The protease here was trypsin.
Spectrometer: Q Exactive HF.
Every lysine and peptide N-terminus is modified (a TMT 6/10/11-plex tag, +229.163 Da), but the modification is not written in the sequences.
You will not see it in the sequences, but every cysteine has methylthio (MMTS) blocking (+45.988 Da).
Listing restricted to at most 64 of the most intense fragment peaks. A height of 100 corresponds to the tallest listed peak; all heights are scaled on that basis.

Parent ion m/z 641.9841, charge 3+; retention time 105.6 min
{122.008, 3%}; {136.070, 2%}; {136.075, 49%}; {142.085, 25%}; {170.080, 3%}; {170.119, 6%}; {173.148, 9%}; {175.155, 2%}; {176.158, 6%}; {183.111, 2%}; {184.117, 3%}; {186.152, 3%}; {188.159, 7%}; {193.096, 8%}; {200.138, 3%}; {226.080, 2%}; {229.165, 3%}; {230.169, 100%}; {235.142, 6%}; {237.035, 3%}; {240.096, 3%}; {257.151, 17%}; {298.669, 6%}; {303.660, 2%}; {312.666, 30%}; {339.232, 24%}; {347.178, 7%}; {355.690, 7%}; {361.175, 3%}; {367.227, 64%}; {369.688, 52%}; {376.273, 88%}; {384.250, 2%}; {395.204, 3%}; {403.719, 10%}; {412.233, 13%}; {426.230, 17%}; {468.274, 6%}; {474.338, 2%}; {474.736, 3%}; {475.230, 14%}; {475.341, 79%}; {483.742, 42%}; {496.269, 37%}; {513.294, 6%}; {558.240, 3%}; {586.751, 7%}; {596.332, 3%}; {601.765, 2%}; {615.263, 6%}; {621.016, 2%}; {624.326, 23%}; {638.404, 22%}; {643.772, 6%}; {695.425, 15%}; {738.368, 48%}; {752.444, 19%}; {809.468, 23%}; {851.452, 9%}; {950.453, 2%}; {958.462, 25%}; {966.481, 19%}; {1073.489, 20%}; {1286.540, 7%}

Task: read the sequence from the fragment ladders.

The precursor m/z of 641.9841 at charge 3+ translates to a neutral mass of 1922.930 Da.

With water plus a proton (19.018) as the starting point, the y ladder from the C-terminus reads:
y1 376.273: +357.255 = K(+229.16)
y2 475.341: +99.068 = V
y3 638.404: +163.063 = Y
y4 695.425: +57.021 = G
y5 752.444: +57.019 = G
y6 809.468: +57.024 = G
y7 958.462: +148.994 = C(+45.99)
y8 1073.489: +115.027 = D
From the final y ion to the full peptide (MH+): 850.45 = a gap (residues unknown)

b series | from N-terminus | start H+ (1.007):
b1 367.227: +366.220 = H with the terminal +229.16
b2 496.269: +129.042 = E
b3 624.326: +128.057 = Q
b4 738.368: +114.042 = N
b5 851.452: +113.084 = L/I
b6 966.481: +115.029 = D
b 1286.540: +320.059 = a gap (residues unknown)
From: last b ion; to: whole peptide (MH+ - H2O); difference: 619.39 = a gap (residues unknown)

The sequence assigned to this spectrum is HEQNIDCGGGYVK, and its computed mass is 1922.938 Da. These steps cannot tell L from I.

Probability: 0.99
Marked peaks: 230.17 [intact tag], 376.27 [y1], 475.34 [y2], 367.23 [b1], 369.69 [b4++], 136.08 [Y immonium], 738.37 [b4], 483.74 [b6++], 496.27 [b2], 312.67 [b3++], 958.46 [y7], 339.23 [a1], 809.47 [y6], 624.33 [b3], 638.40 [y3], 1073.49 [y8], 966.48 [b6], 752.44 [y5], 426.23 [b5++], 695.43 [y4], 475.23 [b6-NH3++], 851.45 [b5], 1286.54 [b10], 586.75 [b8++], 615.26 [b9++], 468.27 [a2], 643.77 [b10++], 361.18 [b4-NH3++], 558.24 [b7++], 474.74 [b6-H2O++], 184.12 [b1++], 596.33 [a3], 303.66 [b3-H2O++]